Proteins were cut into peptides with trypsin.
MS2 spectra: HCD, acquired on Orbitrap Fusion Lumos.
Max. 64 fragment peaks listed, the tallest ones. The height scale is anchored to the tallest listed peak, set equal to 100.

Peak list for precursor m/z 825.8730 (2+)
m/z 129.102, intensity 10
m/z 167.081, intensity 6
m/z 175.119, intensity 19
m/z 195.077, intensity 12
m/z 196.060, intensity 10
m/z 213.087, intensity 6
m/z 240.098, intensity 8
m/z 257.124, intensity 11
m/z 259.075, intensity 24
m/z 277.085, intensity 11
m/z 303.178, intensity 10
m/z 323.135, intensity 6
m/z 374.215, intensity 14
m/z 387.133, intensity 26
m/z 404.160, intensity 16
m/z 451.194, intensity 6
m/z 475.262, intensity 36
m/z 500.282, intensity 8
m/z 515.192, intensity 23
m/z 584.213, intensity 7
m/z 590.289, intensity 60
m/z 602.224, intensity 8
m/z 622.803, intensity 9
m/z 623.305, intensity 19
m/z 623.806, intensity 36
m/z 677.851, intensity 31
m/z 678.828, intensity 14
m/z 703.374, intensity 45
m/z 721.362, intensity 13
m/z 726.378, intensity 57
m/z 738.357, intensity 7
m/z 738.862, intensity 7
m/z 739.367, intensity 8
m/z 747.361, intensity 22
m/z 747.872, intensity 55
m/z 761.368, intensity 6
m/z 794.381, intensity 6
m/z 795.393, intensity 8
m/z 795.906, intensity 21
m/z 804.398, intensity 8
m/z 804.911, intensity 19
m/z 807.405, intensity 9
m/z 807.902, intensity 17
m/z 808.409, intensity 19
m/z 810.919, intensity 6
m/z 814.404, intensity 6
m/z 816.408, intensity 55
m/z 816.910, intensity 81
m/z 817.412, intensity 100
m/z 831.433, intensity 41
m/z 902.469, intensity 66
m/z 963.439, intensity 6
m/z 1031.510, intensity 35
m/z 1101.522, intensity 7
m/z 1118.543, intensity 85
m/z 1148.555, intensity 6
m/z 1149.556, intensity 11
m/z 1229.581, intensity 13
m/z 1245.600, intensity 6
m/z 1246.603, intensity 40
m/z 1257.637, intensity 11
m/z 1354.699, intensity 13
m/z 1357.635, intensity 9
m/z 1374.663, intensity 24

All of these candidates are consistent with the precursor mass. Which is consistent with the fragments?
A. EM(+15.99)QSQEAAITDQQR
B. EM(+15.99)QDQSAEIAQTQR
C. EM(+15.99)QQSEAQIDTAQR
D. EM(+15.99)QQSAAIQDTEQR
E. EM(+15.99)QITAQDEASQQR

C; EM(+15.99)QQSEAQIDTAQR. Matching b and y ions: 9 for A, 6 for B, 14 for C, 8 for D and 6 for E.

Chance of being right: 0.99
Fragment matches: 175.119 = y1 +R; 303.178 = y2 +Q; 374.215 = y3 +A; 475.262 = y4 +T; 590.289 = y5 +D; 703.374 = y6 +I; 831.433 = y7 +Q; 902.469 = y8 +A; 1031.510 = y9 +E; 1118.543 = y10 +S; 1246.603 = y11 +Q; 623.806 = y11²⁺; 1374.663 = y12 +Q; 277.085 = b2 +EM(+15.99); 814.404 = y7-NH3; 1101.522 = y10-NH3; 1229.581 = y11-NH3; 1357.635 = y12-NH3; 678.828 = y12-H2O²⁺; 213.087 = b2-CH4SO; 259.075 = b2-H2O; 387.133 = b3-H2O; 515.192 = b4-H2O; 602.224 = b5-H2O; 257.124 = QQ internal; 404.160 = M(+15.99)QQ internal